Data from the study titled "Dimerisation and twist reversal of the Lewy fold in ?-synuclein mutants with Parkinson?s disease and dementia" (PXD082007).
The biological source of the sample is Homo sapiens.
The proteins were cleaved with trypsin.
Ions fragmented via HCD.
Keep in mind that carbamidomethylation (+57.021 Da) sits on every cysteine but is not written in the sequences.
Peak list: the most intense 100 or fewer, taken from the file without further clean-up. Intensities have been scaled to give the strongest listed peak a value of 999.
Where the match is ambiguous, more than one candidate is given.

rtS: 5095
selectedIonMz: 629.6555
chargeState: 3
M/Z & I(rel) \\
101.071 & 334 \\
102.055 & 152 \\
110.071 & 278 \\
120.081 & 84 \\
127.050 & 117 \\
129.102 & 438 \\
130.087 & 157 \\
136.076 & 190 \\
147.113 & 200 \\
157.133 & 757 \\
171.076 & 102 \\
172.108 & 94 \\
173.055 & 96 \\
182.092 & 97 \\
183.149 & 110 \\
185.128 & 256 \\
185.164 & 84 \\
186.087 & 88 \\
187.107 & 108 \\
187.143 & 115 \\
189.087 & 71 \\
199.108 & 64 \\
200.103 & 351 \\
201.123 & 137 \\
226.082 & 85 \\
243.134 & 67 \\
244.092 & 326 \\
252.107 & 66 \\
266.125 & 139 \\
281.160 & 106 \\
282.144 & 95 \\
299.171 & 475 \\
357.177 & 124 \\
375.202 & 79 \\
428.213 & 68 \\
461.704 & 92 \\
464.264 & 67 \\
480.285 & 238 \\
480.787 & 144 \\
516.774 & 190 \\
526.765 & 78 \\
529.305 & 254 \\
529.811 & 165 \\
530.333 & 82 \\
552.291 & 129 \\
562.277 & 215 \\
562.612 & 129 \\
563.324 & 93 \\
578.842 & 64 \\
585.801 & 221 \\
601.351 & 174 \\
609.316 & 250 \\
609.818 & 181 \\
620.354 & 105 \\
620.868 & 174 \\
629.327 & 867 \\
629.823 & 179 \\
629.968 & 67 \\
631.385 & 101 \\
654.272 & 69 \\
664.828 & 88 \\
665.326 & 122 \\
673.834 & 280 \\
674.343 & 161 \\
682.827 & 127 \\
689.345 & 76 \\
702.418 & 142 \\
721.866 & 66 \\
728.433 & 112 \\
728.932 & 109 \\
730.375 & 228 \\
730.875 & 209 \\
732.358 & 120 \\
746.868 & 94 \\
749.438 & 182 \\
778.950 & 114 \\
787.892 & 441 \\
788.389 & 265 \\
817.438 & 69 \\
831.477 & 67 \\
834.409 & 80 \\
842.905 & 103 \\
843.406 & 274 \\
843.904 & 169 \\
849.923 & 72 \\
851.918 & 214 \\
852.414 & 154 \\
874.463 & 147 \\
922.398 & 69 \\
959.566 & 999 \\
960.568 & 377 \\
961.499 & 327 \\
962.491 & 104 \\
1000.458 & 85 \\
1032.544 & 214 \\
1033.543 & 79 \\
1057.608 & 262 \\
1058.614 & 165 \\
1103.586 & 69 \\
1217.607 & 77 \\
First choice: ALQDLENAASGDATVRQK
P(correct): 0.99
Lower-ranked matches: none
Mods: none
Molecular formula: C77H131N25O30
Monoisotopic mass: 1885.9494 Da
Precursor error: -2.5 ppm
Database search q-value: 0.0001
Source protein: Regulation of nuclear pre-mRNA domain-containing protein 1B (RPRD1B, Q9NQG5)
Species: Homo sapiens
Precursor neutral mass: 1885.945 Da
Explained peaks:
147.113 y1
530.333 y4
631.385 y5
702.418 y6
817.438 y7
874.463 y8
961.499 y9
1032.544 y10
516.774 y10(2+)
1103.586 y11
552.291 y11(2+)
1217.607 y12
609.316 y12(2+)
673.834 y13(2+)
730.375 y14(2+)
787.892 y15(2+)
851.918 y16(2+)
185.128 b2
428.213 b4
129.102 y1-H2O
130.087 y1-NH3
664.828 y13-H2O(2+)
665.326 y13-NH3(2+)
721.866 y14-NH3(2+)
842.905 y16-H2O(2+)
843.406 y16-NH3(2+)
157.133 a2
244.092 internal GDA
357.177 internal LQD
101.071 imm(Q)
102.055 imm(E)
609.818 y12(2+)+i
730.875 y14(2+)+i
788.389 y15(2+)+i
843.904 y16-NH3(2+)+i
852.414 y16(2+)+i
1033.543 y10+i